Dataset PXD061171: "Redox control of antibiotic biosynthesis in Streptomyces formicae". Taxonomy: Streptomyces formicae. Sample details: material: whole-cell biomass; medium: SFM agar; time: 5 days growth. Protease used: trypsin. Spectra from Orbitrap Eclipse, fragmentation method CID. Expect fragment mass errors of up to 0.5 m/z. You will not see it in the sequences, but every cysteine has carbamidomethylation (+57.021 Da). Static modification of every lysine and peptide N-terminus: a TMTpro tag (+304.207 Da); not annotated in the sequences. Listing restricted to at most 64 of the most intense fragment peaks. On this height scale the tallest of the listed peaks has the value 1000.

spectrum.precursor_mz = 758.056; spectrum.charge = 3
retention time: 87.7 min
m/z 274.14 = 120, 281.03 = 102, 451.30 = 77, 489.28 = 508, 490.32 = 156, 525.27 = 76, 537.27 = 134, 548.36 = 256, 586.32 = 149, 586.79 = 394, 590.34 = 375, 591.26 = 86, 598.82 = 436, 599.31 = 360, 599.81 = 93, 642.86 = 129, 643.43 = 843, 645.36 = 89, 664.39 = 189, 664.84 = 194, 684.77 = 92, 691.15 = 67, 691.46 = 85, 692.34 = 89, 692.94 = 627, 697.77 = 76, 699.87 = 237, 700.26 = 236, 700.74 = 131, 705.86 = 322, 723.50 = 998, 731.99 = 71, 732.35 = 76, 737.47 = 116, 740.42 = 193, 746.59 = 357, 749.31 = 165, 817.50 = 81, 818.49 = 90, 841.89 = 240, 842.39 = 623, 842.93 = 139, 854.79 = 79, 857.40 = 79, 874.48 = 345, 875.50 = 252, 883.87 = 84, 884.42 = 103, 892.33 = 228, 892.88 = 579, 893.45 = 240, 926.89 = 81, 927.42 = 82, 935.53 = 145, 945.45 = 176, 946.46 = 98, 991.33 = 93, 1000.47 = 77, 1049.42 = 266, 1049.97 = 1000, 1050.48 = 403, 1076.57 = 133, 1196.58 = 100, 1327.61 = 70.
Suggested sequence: DLTDSVNFMAGNLTSQVR
P(correct): 90%
Mods: only the fixed ones | Molecular formula: C90[13C]7H159N25[15N]2O33S | Monoisotopic mass: 2271.1490 Da | Protein match: Circadian input-output histidine kinase CikA (KY5_5876, A0A291QHD3)
Peaks accounted for: 274.14 is y(2); 489.28 is y(4); 490.32 is y(4) isotope; 525.27 is b(7)^2; 590.34 is y(5); 591.26 is y(5) isotope; 598.82 is b(8)^2; 664.39 is b(9)^2; 699.87 is b(10)^2; 732.35 is b(4)-NH3; 749.31 is b(4); 817.50 is y(7); 818.49 is b(5)-H2O; 842.39 is b(13)^2; 857.40 is y(8)-NH3; 874.48 is y(8); 892.88 is b(14)^2; 926.89 is y(17)^2 or b(15)-H2O^2; 935.53 is b(6); 945.45 is y(9); 946.46 is y(9) isotope; 1000.47 is b(16)^2; 1049.97 is b(17)^2; 1076.57 is y(10); 1196.58 is b(8); 1327.61 is b(9)